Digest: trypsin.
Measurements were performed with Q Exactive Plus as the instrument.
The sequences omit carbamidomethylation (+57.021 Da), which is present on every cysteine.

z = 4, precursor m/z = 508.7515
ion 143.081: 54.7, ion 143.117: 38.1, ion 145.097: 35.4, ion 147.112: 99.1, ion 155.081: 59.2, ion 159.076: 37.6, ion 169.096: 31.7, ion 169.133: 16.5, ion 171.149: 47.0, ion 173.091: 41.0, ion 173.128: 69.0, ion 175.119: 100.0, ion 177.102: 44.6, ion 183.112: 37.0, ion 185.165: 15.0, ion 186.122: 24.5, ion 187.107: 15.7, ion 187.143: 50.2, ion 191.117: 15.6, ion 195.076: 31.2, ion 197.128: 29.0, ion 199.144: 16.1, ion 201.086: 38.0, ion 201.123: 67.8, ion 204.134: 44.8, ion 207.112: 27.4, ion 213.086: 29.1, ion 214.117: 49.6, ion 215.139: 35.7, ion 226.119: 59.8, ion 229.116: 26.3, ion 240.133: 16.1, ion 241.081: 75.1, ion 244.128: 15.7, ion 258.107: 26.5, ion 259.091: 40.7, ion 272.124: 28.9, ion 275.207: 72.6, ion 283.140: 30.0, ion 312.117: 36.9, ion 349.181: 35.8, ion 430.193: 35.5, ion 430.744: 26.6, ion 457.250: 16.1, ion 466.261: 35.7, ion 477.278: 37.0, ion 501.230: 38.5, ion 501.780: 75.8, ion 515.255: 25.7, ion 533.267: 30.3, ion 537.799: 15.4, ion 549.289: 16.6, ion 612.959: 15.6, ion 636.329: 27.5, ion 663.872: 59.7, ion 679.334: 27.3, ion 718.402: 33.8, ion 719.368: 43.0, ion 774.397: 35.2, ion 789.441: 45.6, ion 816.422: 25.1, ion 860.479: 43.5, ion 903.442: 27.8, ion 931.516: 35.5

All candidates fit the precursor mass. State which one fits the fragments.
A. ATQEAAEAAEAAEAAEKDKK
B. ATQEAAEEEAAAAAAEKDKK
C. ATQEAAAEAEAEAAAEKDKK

B, that is, ATQEAAEEEAAAAAAEKDKK.

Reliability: 0.99
Peaks accounted for:
mz,ion
147.11,y1+
501.78,y10++
275.21,y2+
155.08,b2-H2O+
214.12,internal-AAA
789.44,y7+
860.48,y8+
173.09,b2+
501.23,b5+
466.26,y9++
430.19,b4+
931.52,y9+
145.10,a2+
718.40,y6+
283.14,b3-H2O+
272.12,internal-EAA
430.74,y8++
187.11,y3-NH3++